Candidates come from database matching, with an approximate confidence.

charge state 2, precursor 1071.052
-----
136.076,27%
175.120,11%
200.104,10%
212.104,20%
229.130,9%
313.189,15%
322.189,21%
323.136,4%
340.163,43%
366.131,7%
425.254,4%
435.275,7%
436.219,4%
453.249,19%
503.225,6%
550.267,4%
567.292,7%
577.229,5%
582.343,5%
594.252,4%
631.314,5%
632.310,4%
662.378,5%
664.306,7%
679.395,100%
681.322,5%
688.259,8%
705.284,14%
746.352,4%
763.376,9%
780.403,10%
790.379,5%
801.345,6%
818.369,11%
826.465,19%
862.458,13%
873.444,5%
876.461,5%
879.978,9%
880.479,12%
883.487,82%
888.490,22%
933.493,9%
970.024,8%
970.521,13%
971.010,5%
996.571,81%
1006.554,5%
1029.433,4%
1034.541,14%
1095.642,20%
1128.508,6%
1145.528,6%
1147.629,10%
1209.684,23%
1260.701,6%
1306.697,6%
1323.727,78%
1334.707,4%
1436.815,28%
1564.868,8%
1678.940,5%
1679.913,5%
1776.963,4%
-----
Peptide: SDYPNQINNVLGFPFIFR
Confidence: 99%
Close rivals: none
Chemical formula: C101H145N25O27 | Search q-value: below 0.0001 | Source protein: NADP-dependent malic enzyme-related protein (DVU_0414, Q72F04) | Protein positions: 310-327 | Protein's organism: Nitratidesulfovibrio vulgaris | Order not shown by the fragments: S1-D2, P4-N5
Annotation:
m/z 136.076: Y immonium
m/z 175.120: y1
m/z 212.104: int PN
m/z 322.189: y2
m/z 340.163: int PNQ
m/z 366.131: b3
m/z 435.275: y3
m/z 453.249: int PNQI
m/z 503.225: int YPNQ
m/z 567.292: int PNQIN
m/z 577.229: b5
m/z 582.343: y4
m/z 679.395: y5
m/z 688.259: b6-NH3
m/z 705.284: b6
m/z 790.379: a7
m/z 801.345: b7-NH3
m/z 818.369: b7
m/z 826.465: y6
m/z 879.978: y15-NH3^2+
m/z 880.479: y15-NH3^2+ isotope
m/z 883.487: y7
m/z 888.490: y15^2+
m/z 970.024: y16^2+
m/z 970.521: y16^2+ isotope
m/z 996.571: y8
m/z 1029.433: b9-NH3
m/z 1095.642: y9
m/z 1128.508: b10-NH3
m/z 1145.528: b10
m/z 1209.684: y10
m/z 1306.697: y11-NH3
m/z 1323.727: y11
m/z 1436.815: y12
m/z 1564.868: y13

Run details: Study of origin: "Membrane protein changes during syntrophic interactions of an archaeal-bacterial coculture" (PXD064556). Species listed for the study: Nitratidesulfovibrio vulgaris str. Hildenborough and Methanococcus maripaludis S2. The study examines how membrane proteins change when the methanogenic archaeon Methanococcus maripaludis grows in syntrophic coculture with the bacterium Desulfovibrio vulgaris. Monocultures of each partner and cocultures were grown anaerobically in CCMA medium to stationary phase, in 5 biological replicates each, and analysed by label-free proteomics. Experimental condition: material: whole cells; medium: CCMA medium, anaerobic, 37 °C; time: stationary phase. The sample was digested using trypsin. The instrument was Orbitrap Exploris 480, and the fragmentation method was HCD.